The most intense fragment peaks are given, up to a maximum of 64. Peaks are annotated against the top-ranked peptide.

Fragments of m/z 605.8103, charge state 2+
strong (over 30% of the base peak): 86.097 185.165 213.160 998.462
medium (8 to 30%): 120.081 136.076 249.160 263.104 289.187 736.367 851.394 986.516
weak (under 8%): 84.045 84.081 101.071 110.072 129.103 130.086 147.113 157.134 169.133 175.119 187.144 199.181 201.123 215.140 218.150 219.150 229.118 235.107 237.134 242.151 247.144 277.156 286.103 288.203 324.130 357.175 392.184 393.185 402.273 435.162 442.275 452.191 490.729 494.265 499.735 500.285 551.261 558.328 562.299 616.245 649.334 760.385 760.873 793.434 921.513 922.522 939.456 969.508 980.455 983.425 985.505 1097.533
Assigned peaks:
147.113  y1
218.150  y2
289.187  y3
402.273  y4
562.299  y5
649.334  y6
736.367  y7
851.394  y8
998.462  y9
499.735  y9++
1097.533  y10
213.160  b2
129.103  y1-H2O
130.086  y1-NH3
201.123  y2-NH3
980.455  y9-H2O
490.729  y9-H2O++
185.165  a2
219.150  internal-VF-CO
235.107  internal-FD-CO
247.144  internal-VF
263.104  internal-FD
84.081  immonium K-NH3
86.097  immonium L/I
120.081  immonium F
Leading candidate: LVFDSSC(cam)IAAK
Estimated probability: 0.99
Mods: carbamidomethylation on C7
Mass error: -0.3 ppm
Backbone bonds with an ion: 10 of 10
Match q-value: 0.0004
Precursor neutral mass: 1209.606 Da
Order not fixed by the main ion series: none

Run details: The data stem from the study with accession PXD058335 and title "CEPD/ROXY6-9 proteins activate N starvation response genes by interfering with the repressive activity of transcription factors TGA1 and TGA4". This sample is of Arabidopsis thaliana origin. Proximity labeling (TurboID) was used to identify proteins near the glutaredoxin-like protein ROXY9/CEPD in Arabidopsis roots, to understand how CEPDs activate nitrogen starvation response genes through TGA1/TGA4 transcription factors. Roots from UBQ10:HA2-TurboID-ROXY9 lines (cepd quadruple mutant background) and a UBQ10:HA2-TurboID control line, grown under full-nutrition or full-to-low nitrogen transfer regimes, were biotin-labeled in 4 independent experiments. Sample conditions: strain: Col-0; material: root; treatment: biotin 150 µM, 1 h; extract: streptavidin pull-down of biotinylated proteins. Protein digestion was performed with trypsin. For these measurements the instrument was Q Exactive HF. Multiply charged fragments may be listed at their singly charged m/z, since the data were charge-deconvoluted.